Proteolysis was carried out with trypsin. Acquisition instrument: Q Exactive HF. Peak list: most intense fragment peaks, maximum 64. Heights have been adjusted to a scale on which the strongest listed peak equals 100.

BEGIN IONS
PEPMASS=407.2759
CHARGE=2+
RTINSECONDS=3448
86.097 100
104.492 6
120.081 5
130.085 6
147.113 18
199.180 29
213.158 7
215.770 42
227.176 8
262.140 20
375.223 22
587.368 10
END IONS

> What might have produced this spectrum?
LLLVIDK
Assignment confidence: 99%

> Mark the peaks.
147.113 y1 | 262.140 y2 | 375.223 y3 | 227.176 b2 | 130.085 y1-NH3 | 199.180 a2 | 213.158 LV internal | 86.097 imm L/I

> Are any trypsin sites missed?
No.

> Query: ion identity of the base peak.
m/z 86.097 is identified as imm L/I, representing the immonium ion of leucine or isoleucine.

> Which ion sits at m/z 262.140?
The peak at m/z 262.140 belongs to y2, i.e. the last 2 residues (DK), charge 1+.